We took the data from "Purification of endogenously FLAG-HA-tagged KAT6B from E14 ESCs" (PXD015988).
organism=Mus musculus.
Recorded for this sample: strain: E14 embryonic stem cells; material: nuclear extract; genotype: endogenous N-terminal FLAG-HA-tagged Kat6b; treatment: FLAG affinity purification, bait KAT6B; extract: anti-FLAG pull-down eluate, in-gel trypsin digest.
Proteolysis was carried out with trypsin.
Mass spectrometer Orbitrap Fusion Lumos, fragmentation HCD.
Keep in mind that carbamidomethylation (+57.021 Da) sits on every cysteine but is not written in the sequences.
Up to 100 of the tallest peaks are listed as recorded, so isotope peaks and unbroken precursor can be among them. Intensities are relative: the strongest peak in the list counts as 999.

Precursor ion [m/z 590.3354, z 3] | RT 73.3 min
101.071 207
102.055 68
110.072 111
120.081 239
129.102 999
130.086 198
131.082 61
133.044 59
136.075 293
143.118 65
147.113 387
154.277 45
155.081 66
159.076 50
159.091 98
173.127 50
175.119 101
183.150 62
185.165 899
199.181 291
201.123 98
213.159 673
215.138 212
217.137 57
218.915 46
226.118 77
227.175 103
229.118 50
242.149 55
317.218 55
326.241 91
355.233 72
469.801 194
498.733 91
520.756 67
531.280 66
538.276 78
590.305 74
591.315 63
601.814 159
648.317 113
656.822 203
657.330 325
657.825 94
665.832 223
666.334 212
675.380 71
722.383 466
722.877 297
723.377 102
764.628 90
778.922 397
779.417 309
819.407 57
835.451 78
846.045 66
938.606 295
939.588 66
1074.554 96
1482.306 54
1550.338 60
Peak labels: 147.113 is y1 +K, 317.218 is y3 +AV, 675.380 is y6 +RSD, 1074.554 is y10, 601.814 is y11++ +Q, 665.832 is y12++ +Q, 722.383 is y13++ +L, 778.922 is y14++ +L, 835.451 is y15++ +L, 213.159 is b2 +VL, 326.241 is b3 +L, 129.102 is y1-H2O, 130.086 is y1-NH3, 656.822 is y12-H2O++, 657.330 is y12-NH3++, 185.165 is a2, 199.181 is int LL-CO, 227.175 is int LL, 242.149 is int LQ, 355.233 is int LLQ, 101.071 is immonium Q, 666.334 is y12++ isotope, 779.417 is y14++ isotope
Leading candidate: VLLLQQGLNDRSDAVK
Assignment confidence: firm, 99%
Close rivals: n/a
Mods: none
Precursor error: +0.0 ppm
Backbone bonds with an ion: 9 of 15
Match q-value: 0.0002
Precursor neutral mass: 1767.984 Da
Order not shown by the fragments: G7-D10, R11-D13, A14-V15